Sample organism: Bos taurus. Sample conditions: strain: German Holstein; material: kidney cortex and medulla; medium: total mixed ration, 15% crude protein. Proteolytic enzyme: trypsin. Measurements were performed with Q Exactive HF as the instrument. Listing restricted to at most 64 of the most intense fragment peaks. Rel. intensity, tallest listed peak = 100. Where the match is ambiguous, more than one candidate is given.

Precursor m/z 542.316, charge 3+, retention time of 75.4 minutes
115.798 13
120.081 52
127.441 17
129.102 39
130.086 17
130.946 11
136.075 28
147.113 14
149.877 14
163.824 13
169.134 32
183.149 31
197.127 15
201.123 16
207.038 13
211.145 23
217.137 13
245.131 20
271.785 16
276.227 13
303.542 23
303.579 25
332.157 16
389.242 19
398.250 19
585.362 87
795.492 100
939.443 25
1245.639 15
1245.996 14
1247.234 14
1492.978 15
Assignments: y(1)-H2O 129.102; y(1)-NH3 130.086; y(1) 147.113; a(2) 217.137; b(2) 245.131; y(3) 389.242; y(7)++ 398.250; y(5) 585.362; y(7) 795.492
Best hit: LMVSGSAALPLPVLEK
Probability correct: 90%
Also possible: n/a
Calculated monoisotopic mass: 1623.9270 Da
Explained intensity: 42%
Backbone bonds with an ion: 5 of 15
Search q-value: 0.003
Species: Bos taurus